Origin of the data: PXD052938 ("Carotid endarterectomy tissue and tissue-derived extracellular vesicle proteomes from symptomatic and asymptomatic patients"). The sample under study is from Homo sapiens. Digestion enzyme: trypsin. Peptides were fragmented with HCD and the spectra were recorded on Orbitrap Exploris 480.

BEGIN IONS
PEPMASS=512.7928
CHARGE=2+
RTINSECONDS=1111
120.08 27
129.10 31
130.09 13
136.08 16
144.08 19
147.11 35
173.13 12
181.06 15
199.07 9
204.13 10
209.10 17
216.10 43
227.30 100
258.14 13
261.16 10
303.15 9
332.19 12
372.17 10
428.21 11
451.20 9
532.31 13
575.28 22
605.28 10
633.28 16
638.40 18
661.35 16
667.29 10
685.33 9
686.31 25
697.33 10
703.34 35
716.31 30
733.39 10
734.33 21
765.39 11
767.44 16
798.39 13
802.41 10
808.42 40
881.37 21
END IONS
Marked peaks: y1-H2O 129.10 | y1-NH3 130.09 | y1 147.11 | b3 258.14 | y6 638.40 | b8 765.39 | y7 767.44
Interpretation: SGLEAHVALK
ID confidence: good
Elemental formula: C45H77N13O14 | Mass error: -0.2 ppm | Share of listed intensity explained: 18% | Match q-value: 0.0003 | From protein: Apolipoprotein B-100 (APOB, P04114) | Protein positions: 909-918 | Protein's organism: Homo sapiens | Precursor neutral mass: 1023.571 Da | Peptide ends: one end was not made by the enzyme | Residues the ladder does not order: S1-L3, A5-A8